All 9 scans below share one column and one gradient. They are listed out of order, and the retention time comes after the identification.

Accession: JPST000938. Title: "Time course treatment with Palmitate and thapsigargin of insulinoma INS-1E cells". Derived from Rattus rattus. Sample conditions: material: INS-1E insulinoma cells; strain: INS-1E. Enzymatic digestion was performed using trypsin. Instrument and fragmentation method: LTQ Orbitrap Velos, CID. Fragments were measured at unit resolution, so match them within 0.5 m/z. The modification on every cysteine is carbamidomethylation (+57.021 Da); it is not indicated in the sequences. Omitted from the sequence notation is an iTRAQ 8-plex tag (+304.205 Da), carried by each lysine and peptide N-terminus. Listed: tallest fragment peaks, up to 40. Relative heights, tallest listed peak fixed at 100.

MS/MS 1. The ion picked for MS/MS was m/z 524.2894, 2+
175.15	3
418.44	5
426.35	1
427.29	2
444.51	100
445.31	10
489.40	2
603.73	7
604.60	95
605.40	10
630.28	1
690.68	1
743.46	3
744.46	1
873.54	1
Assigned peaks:
175.15  y(1)
418.44  b(1)
426.35  y(4)-H2O
427.29  y(4)-NH3
444.51  y(4)
489.40  b(2)
604.60  b(3)
605.40  b(3) iso1
873.54  b(6)
Likeliest peptide: LADPGDR
Confidence: 90%
Lower-ranked matches: -
Elution time: 24.3 minutes

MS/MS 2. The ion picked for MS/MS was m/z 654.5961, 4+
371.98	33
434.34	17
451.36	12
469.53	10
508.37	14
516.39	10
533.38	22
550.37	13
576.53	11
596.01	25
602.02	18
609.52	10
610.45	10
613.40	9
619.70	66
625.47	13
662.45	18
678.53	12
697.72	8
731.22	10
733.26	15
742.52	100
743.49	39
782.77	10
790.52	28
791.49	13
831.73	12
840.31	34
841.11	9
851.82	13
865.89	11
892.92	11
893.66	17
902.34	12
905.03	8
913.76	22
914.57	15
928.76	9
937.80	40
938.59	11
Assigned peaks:
371.98  y(6)++
434.34  b(1)
516.39  y(4)
533.38  b(2)
662.45  b(3)
697.72  y(12)++
731.22  b(10)++
733.26  y(13)++
742.52  y(6)
743.49  y(6) iso1
782.77  y(14)++
790.52  b(4)
791.49  b(4) iso1
840.31  y(15)++
851.82  b(12)++
902.34  b(13)++
913.76  y(16)++
914.57  y(8)
937.80  b(14)++
Likeliest peptide: EVEQFDVATHLQTAPELLDR
Confidence: 99%
Lower-ranked matches: -
Elution time: 55.1 minutes

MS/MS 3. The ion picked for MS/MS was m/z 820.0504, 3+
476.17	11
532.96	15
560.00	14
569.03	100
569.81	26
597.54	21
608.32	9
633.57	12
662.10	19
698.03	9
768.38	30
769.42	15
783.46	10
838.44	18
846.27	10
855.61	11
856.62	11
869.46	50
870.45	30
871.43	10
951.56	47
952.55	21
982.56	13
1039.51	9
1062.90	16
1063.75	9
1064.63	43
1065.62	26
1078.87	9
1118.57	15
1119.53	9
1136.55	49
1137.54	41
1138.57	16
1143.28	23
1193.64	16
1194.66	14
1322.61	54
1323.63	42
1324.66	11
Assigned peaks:
532.96  b(6)++
569.03  y(9)++
597.54  b(7)++
608.32  y(4)
633.57  y(10)++
662.10  b(8)++
698.03  y(11)++
768.38  y(5)
769.42  y(5) iso1
838.44  b(4)
846.27  b(12)++
869.46  y(6)
870.45  y(6) iso1
951.56  b(5)
952.55  b(5) iso1
982.56  y(7)
1039.51  y(8)
1062.90  b(15)++
1064.63  b(6)
1065.62  b(6) iso1
1118.57  y(9)-H2O
1119.53  y(9)-H2O iso1
1136.55  y(9)
1137.54  y(9) iso1
1193.64  b(7)
1194.66  b(7) iso1
1322.61  b(8)
1323.63  b(8) iso1
Likeliest peptide: QM(+15.99)EELIEEPGLTCCICR
Confidence: 99%
Lower-ranked matches: -
Elution time: 49.0 minutes

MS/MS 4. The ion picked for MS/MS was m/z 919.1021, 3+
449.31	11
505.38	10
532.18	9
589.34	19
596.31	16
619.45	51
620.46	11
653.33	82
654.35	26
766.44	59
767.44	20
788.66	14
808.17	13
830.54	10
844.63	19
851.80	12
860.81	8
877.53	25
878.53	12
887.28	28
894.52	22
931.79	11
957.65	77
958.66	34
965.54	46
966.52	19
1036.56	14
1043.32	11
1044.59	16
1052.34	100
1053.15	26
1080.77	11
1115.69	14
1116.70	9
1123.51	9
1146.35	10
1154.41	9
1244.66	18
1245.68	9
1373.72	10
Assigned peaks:
449.31  y(3)
505.38  b(2)
596.31  y(4)
619.45  b(3)
620.46  b(3) iso1
653.33  y(5)
654.35  y(5) iso1
766.44  y(6)
767.44  y(6) iso1
788.66  b(12)++
808.17  b(13)-H2O++
844.63  b(5)
860.81  b(14)++
877.53  y(7)-NH3
878.53  y(7)-NH3 iso1
894.52  y(7)
931.79  b(16)++
957.65  b(6)
958.66  b(6) iso1
965.54  y(8)
966.52  y(8) iso1
1036.56  y(9)
1043.32  b(18)-H2O++
1044.59  b(7)
1052.34  b(18)++
1080.77  b(19)++
1115.69  b(8)
1116.70  b(8) iso1
1123.51  y(10)
1154.41  b(20)++
1244.66  b(9)
1245.68  b(9) iso1
1373.72  b(10)
Likeliest peptide: SLNPQISAEEDSGSAAQLGM(+15.99)CNR
Confidence: 99%
Lower-ranked matches: -
Elution time: 42.5 minutes

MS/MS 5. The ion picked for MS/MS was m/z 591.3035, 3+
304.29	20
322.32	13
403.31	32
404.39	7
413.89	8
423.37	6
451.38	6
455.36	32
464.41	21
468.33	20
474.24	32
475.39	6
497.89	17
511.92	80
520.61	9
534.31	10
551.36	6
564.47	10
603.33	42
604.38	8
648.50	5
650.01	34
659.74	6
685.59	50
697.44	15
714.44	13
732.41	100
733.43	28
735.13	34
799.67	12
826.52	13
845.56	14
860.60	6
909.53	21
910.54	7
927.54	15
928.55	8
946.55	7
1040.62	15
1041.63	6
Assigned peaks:
304.29  y(2)
403.31  y(3)
404.39  y(3) iso1
413.89  b(4)++
423.37  y(7)++
464.41  b(5)++
468.33  b(1)
474.24  y(4)
475.39  y(4) iso1
511.92  b(6)-H2O++
551.36  b(2)-H2O
603.33  y(5)
604.38  y(5) iso1
650.01  b(8)++
685.59  b(9)++
697.44  b(3)
714.44  y(6)-H2O
732.41  y(6)
733.43  y(6) iso1
735.13  b(10)++
799.67  b(11)++
826.52  b(4)
845.56  y(7)
909.53  b(5)-H2O
927.54  b(5)
946.55  y(8)
1040.62  b(6)
1041.63  b(6) iso1
Likeliest peptide: YTQETIEEAVER
Confidence: 99%
Lower-ranked matches: -
Elution time: 47.0 minutes

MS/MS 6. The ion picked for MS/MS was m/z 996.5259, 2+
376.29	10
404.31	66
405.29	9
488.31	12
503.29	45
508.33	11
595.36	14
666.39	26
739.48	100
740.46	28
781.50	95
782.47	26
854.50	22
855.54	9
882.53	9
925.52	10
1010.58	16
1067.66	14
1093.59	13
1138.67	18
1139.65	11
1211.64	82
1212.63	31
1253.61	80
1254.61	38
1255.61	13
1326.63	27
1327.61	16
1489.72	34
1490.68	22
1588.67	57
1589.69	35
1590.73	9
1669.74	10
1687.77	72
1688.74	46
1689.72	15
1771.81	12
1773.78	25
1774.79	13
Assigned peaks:
376.29  a(1)
404.31  b(1)
405.29  b(1) iso1
503.29  b(2)
508.33  y(2)
595.36  y(3)
666.39  b(3)
739.48  y(5)
740.46  y(5) iso1
781.50  b(4)
782.47  b(4) iso1
854.50  y(6)
855.54  y(6) iso1
882.53  b(5)
925.52  y(7)
1010.58  b(6)
1067.66  b(7)
1093.59  y(9)-NH3
1138.67  b(8)
1139.65  b(8) iso1
1211.64  y(10)
1212.63  y(10) iso1
1253.61  b(9)
1254.61  b(9) iso1
1326.63  y(11)
1327.61  y(11) iso1
1489.72  y(12)
1490.68  y(12) iso1
1588.67  y(13)
1589.69  y(13) iso1
Likeliest peptide: VVYDTQGADGSSGK
Confidence: 99%
Lower-ranked matches: -
Elution time: 34.1 minutes

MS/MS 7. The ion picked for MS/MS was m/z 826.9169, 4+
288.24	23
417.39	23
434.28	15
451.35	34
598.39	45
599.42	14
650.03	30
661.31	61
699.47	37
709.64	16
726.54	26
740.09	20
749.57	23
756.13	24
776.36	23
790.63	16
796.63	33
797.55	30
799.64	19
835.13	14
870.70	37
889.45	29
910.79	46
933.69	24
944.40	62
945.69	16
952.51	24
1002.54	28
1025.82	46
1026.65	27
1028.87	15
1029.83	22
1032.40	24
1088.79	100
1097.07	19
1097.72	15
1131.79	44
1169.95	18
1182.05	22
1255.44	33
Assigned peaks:
434.28  y(1)-NH3
451.35  y(1)
598.39  y(2)
599.42  y(2) iso1
650.03  b(9)++
699.47  b(10)++
726.54  y(3)
756.13  b(11)++
790.63  b(12)-H2O++
799.64  b(12)++
835.13  b(13)++
870.70  b(14)++
944.40  y(5) or b(15)++
945.69  y(14)-H2O++
1025.82  b(16)++
1131.79  b(18)++
1255.44  y(8)
Likeliest peptide: HGEEVTPEDVLSAAM(+15.99)YPDVFAQFK
Confidence: 99%
Lower-ranked matches: -
Elution time: 60.7 minutes

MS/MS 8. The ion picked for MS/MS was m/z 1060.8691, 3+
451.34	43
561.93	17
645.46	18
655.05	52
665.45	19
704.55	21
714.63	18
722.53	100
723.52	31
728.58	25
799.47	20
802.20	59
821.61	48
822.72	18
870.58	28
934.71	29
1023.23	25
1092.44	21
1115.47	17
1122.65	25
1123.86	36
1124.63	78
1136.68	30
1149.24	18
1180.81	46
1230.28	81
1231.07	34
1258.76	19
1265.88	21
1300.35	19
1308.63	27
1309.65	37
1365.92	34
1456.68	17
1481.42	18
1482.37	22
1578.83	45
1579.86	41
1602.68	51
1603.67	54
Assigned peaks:
451.34  y(1)
561.93  b(7)++
655.05  b(9)++
665.45  y(3)
704.55  y(4)-H2O
722.53  y(4)
723.52  y(4) iso1
728.58  b(10)++
799.47  b(4)
802.20  b(11)++
821.61  y(5)
822.72  y(5) iso1
870.58  b(5)
934.71  y(6)
1023.23  b(15)++
1122.65  b(7)
1123.86  b(17)++
1136.68  y(8)
1180.81  b(18)++
1230.28  b(19)++
1258.76  b(20)++
1265.88  y(9)
1300.35  b(21)-H2O++
1308.63  b(9)
1365.92  b(22)++
1578.83  y(12)
1579.86  y(12) iso1
1602.68  b(11)
1603.67  b(11) iso1
Likeliest peptide: AYLFAHDADFM(+15.99)PSEESDLVGTLK
Confidence: 99%
Lower-ranked matches: -
Elution time: 56.8 minutes

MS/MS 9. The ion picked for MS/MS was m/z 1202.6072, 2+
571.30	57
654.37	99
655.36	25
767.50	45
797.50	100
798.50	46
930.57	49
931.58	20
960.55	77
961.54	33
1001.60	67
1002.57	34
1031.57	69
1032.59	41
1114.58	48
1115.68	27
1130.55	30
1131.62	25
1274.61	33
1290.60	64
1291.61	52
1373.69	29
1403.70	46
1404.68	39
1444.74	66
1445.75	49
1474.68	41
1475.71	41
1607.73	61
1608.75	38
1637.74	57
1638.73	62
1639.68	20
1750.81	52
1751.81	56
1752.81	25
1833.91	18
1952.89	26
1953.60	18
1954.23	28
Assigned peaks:
571.30  y(5)
654.37  b(3)
655.36  b(3) iso1
767.50  b(4)
797.50  y(7)
798.50  y(7) iso1
930.57  b(5)
931.58  b(5) iso1
960.55  y(8)
961.54  y(8) iso1
1001.60  b(6)
1002.57  b(6) iso1
1031.57  y(9)
1032.59  y(9) iso1
1114.58  b(7)
1115.68  b(7) iso1
1130.55  y(10)
1131.62  y(10) iso1
1274.61  b(8)
1290.60  y(11)
1291.61  y(11) iso1
1373.69  b(9)
1403.70  y(12)
1404.68  y(12) iso1
1444.74  b(10)
1445.75  b(10) iso1
1474.68  y(13)
1475.71  y(13) iso1
1607.73  b(11)
1608.75  b(11) iso1
1637.74  y(14)
1638.73  y(14) iso1
1750.81  y(15)
1751.81  y(15) iso1
1833.91  b(13)
1952.89  y(17)
Likeliest peptide: FSDIYALCVAYPEPLGER
Confidence: 99%
Lower-ranked matches: -
Elution time: 61.3 minutes